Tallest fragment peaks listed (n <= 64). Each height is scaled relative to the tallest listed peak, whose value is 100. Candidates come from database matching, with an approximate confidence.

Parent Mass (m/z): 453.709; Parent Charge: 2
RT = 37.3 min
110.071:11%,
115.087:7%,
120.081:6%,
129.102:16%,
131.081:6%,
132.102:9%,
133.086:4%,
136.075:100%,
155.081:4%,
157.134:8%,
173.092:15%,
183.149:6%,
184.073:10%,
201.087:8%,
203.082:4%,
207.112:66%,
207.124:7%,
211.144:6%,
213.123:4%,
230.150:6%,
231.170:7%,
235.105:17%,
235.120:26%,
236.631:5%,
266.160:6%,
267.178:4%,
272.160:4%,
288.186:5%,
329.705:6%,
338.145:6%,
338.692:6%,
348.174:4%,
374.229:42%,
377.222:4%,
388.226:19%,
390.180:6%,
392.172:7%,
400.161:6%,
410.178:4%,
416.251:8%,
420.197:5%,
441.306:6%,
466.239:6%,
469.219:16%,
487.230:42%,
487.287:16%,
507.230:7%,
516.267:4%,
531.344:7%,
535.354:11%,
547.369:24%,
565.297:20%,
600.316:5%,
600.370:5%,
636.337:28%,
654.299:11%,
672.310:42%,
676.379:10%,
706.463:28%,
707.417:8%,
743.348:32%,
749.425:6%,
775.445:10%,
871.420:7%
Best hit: YAANPHSF
P(correct): 98%
Runners-up: none
Modifications: none
Elemental formula: C42H55N11O12
Protein match: Suppressor of SWI4 1 homolog (PPAN, Q9NQ55)
Protein's organism: Homo sapiens
Neutral mass: 905.403 Da
Residues whose order the peaks leave open: A3-N4, S7-F8
Ions assigned: 136.08 is Y immonium, 207.11 is a(2), 487.23 is y(4), 672.31 is y(6), 743.35 is y(7), 235.12 is PH internal, 235.11 is b(2), 469.22 is y(4)-H2O, 110.07 is H immonium, 654.30 is b(6), 207.12 is PH-CO internal, 390.18 is y(3), 120.08 is F immonium, 420.20 is ANPH internal

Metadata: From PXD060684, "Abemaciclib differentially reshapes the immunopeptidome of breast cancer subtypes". This sample is of Homo sapiens origin. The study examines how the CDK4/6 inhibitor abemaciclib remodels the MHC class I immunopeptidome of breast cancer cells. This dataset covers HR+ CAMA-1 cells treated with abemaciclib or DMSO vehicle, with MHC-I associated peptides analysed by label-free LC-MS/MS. Conditions of this sample: strain: CAMA-1; material: cell line; health: breast adenocarcinoma (HR+); treatment: abemaciclib. The spectra come from peptides that were not subjected to protease digestion. Measured on LTQ FT.